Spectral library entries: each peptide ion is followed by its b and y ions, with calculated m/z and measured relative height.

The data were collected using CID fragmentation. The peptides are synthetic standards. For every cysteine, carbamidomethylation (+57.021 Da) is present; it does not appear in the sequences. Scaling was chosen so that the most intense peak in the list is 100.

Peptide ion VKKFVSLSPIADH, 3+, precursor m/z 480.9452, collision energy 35
156.08	9	y1
228.17	5	b2
271.10	4	y2
276.64	76	y5(2+)
301.70	3	b5(2+)
320.16	30	y6(2+)
342.14	14	y3
345.22	7	b6(2+)
356.27	2	b3
376.70	3	y7(2+)
401.76	25	b7(2+)
420.22	1	y8(2+)
445.28	54	b8(2+)
455.22	23	y4
469.75	3	y9(2+)
493.81	3	b9(2+)
503.33	4	b4
543.28	3	y10(2+)
550.35	11	b10(2+)
552.28	100	y5
585.87	4	b11(2+)
602.40	8	b5
607.33	26	y11(2+)
639.31	32	y6
643.38	26	b12(2+)
671.38	13	y12(2+)
689.43	14	b6
752.39	5	y7
802.52	15	b7
839.43	4	y8
889.55	23	b8

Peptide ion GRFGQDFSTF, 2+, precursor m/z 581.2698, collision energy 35
166.09	9	y1
214.13	7	b2
267.13	61	y2
354.17	21	y3
361.20	2	b3
404.69	6	b7(2+)
418.22	5	b4
448.21	6	b8(2+)
498.73	92	b9(2+)
501.23	10	y4
546.28	28	b5
552.76	12	y9(2+)
616.26	8	y5
661.31	29	b6
744.32	3	y6
801.34	2	y7
808.37	91	b7
895.41	100	b8
948.41	14	y8
996.45	53	b9

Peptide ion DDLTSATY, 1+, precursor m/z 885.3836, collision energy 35
283.13	1	y2
344.15	2	b3
354.17	1	y3
441.20	5	y4
445.19	6	b4
532.22	5	b5
542.25	6	y5
603.26	56	b6
655.33	4	y6
704.31	100	b7
770.36	2	y7

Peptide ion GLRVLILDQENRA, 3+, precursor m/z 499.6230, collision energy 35
213.64	4	b4(2+)
246.16	6	y2
270.19	4	b5(2+)
309.15	18	y5(2+)
327.21	35	b3
360.20	49	y3
366.67	59	y6(2+)
383.27	78	b7(2+)
423.21	47	y7(2+)
426.28	6	b4
440.78	45	b8(2+)
479.75	16	y8(2+)
489.24	55	y4
504.81	2	b9(2+)
539.37	27	b5
569.33	59	b10(2+)
617.30	39	y5
626.36	10	b11(2+)
652.45	100	b6
663.88	2	y11(2+)
704.41	39	b12(2+)
732.33	49	y6
765.53	49	b7
845.41	10	y7
880.56	14	b8

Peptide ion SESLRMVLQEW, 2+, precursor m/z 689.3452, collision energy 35
205.10	10	y1
217.08	2	b2
304.11	2	b3
334.14	23	y2
417.20	9	b4
458.75	2	b8(2+)
462.20	32	y3
522.78	13	b9(2+)
537.79	2	y8(2+)
573.30	33	b5
575.28	63	y4
581.31	4	y9(2+)
587.30	93	b10(2+)
674.35	10	y5
704.34	10	b6
803.41	100	b7
805.39	10	y6
916.49	96	b8
961.49	4	y7
1044.55	95	b9
1074.58	2	y8
1161.61	4	y9
1173.59	55	b10